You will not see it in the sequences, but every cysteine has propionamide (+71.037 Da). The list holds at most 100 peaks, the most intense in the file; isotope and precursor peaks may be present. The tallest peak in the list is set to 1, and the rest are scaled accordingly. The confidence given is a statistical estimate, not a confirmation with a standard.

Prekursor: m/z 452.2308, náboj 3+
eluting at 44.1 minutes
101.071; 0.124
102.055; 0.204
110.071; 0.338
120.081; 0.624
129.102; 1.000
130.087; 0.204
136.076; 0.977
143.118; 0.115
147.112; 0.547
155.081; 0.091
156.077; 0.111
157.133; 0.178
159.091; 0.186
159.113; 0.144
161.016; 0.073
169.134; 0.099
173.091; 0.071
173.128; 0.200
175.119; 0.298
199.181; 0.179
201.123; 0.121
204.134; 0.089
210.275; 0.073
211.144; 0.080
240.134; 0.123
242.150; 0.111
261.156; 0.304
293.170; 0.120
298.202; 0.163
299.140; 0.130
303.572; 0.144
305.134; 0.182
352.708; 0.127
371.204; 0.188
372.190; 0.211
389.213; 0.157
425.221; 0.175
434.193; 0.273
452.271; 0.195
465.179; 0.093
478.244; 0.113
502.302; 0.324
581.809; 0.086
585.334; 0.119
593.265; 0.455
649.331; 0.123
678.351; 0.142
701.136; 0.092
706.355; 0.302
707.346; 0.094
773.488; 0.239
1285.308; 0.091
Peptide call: KWYDLM[Oxidation]IQNK, very high, 99%
Monoisotopic mass: 1353.6751 Da; Mass error: -3.3 ppm; Bond coverage: 7 of 9; Source protein: Succinate-semialdehyde dehydrogenase (ALDH5A1, A0AAA9TXM1); Protein positions: 117-126; Taxon: Bos taurus; Neutral mass: 1353.671 Da
Fragment ions: 101.071 [immonium Q]; 129.102 [y1-H2O]; 130.087 [y1-NH3]; 136.076 [immonium Y]; 147.112 [y1]; 159.091 [immonium W]; 261.156 [y2]; 371.204 [y3-H2O]; 372.190 [y3-NH3]; 389.213 [y3]; 465.179 [internal WYD]; 478.244 [b3]; 502.302 [y4]; 585.334 [y5-CH4SO]; 593.265 [b4]; 649.331 [y5]; 706.355 [b5]

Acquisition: Material from Bos taurus was analysed. Proteins were subjected to digestion with trypsin. Instrument for these spectra: Q Exactive HF.